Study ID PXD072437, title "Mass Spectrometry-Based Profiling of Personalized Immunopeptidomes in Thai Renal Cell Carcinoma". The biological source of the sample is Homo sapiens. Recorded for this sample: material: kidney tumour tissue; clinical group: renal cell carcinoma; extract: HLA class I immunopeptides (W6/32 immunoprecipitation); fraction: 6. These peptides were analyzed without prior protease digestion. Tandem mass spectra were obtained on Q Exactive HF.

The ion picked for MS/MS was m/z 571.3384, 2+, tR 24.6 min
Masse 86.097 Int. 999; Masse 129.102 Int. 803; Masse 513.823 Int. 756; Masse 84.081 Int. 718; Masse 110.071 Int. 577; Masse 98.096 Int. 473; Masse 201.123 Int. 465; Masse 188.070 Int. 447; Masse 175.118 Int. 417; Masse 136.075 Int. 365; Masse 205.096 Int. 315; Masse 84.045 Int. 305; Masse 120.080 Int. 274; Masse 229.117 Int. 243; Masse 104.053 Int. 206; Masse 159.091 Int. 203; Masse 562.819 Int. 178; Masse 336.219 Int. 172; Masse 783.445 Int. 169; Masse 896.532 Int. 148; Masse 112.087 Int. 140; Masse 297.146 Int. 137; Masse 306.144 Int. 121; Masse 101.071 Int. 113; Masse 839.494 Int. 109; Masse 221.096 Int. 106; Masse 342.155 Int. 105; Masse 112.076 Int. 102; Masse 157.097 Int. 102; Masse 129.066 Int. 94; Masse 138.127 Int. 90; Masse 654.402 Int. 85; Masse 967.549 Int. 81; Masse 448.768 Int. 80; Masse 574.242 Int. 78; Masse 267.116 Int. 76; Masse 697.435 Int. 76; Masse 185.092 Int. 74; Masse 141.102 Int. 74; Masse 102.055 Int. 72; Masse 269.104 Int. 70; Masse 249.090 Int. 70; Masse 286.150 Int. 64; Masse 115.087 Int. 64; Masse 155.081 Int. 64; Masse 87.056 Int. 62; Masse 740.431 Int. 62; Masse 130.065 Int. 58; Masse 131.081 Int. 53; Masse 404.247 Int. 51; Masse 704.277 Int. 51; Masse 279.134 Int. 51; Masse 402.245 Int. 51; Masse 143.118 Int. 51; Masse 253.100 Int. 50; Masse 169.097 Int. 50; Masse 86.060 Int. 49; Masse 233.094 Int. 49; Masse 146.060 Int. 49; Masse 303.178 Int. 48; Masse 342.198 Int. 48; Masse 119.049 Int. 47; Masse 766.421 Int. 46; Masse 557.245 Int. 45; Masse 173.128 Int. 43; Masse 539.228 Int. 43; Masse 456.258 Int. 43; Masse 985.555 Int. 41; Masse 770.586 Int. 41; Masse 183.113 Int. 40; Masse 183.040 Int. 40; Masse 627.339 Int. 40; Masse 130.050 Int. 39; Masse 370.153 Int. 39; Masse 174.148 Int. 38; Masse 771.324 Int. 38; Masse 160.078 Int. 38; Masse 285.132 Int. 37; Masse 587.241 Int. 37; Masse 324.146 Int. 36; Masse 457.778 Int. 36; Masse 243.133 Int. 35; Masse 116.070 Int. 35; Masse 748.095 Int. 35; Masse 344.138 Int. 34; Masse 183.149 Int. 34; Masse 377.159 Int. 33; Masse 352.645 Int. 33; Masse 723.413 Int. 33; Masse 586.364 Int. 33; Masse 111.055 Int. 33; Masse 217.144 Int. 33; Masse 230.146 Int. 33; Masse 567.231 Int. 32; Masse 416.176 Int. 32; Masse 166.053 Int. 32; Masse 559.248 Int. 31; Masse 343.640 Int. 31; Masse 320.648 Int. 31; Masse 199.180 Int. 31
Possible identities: {"DLLERLVQR": "99%"}
Modifications: none; Elemental formula: C49H88N16O15; Mass error: +0.6 ppm; Matched intensity: 38%; Cleavages seen: 8 of 8; Protein match: Protein Atg16l2 (ATG16L2, Q8NAA4); Protein positions: 190-198; Taxon: Homo sapiens; Observed mass: 1140.662 Da
Peak assignments: 84.045 is Imm-E-H2O, 86.097 is Imm-L/I, 101.071 is Imm-Q, 102.055 is Imm-E, 112.087 is Imm-R-NH3, 175.118 is y1+, 201.123 is a2+, 229.117 is b2+, 286.150 is y2-NH3+, 303.178 is y2+, 336.219 is y5++, 342.198 is b3+, 402.245 is y3+, 448.768 is y7-NH3++, 513.823 is y8++, 562.819 is precursor-NH3++, 627.339 is b5+, 654.402 is y5-NH3+, 723.413 is b6-NH3+, 740.431 is b6+, 783.445 is y6-NH3+, 839.494 is b7+, 896.532 is y7-NH3+, 967.549 is b8+